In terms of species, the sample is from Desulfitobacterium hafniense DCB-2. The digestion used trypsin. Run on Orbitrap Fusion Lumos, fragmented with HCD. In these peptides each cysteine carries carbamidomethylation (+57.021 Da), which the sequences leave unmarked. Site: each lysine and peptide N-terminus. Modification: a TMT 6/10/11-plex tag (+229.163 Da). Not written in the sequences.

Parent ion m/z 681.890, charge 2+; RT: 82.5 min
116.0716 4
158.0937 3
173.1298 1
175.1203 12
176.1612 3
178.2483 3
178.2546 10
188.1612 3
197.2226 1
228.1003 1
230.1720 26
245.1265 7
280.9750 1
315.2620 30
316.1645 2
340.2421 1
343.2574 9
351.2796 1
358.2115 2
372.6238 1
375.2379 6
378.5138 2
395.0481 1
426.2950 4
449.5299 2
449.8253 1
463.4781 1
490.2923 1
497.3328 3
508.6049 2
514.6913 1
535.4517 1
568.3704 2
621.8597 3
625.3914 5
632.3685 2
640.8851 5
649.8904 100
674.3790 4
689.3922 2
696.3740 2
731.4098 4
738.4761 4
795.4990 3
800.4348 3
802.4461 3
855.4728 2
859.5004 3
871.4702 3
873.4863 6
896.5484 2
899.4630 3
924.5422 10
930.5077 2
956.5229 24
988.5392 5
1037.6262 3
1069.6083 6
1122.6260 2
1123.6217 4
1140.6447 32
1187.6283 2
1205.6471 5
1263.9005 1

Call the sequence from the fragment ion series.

The precursor ion at m/z 681.890 carries charge 2+, so its neutral mass is 1361.765 Da.

From a start of water plus a proton (19.018), the y ions read from the C-terminal end:
y1 175.1203: +156.1025 = R
y3 375.2379: +200.1176 = a mass that would fit L/I + S, or T + V
y? 731.4098: +356.1719 = an unresolved gap
y? 802.4461: +71.0363 = A
y? 873.4863: +71.0402 = A
The whole peptide (MH+) lies 489.29 above the last y ion, matching a mass that would fit L/I + M(+15.99), or P + Y, after taking off the terminal +229.16

The b series is read from the N-terminus and starts from a proton (1.007):
b1 343.2574: +342.2501 = L/I with the terminal +229.16
b2 490.2923: +147.0349 = M(+15.99)
b4 632.3685: +142.0762 = a gap consistent with A + A
b5 689.3922: +57.0237 = G
b7 859.5004: +170.1082 = a mass that would fit A + V, or G + L/I
b8 988.5392: +129.0388 = E
Taking water and the last b ion from MH+ leaves 356.22 = an unresolved gap

Reading, N- to C-terminus: LM(+15.99)AAG[170.1082 Da]E[200.1176 Da]R (unresolved stretches are given as masses). L stands for leucine or isoleucine, which have the same mass.

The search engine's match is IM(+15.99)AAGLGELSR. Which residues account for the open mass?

170.1082: LG, 170.106 by calculation
200.1176: LS, 200.116 by calculation
Calculated mass 1361.754 Da; observed 1361.765 Da.

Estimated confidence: 99%
Peaks accounted for: 649.8904 is precursor-CH4SO²⁺ | 315.2620 is a1 | 230.1720 is tag ion | 956.5229 is y10-CH4SO | 175.1203 is y1 | 924.5422 is b8-CH4SO | 343.2574 is b1 | 245.1265 is y2-NH3 | 873.4863 is y9 | 375.2379 is y3 | 625.3914 is b5-CH4SO | 988.5392 is b8 | 731.4098 is y7 | 738.4761 is b6-CH4SO | 426.2950 is b2-CH4SO | 497.3328 is b3-CH4SO | 1037.6262 is b9-CH4SO | 802.4461 is y8 | 859.5004 is b7 | 795.4990 is b7-CH4SO | 158.0937 is y1-NH3 | 689.3922 is b5 | 358.2115 is y3-NH3 | 855.4728 is y9-H2O | 568.3704 is b4-CH4SO | 632.3685 is b4 | 490.2923 is b2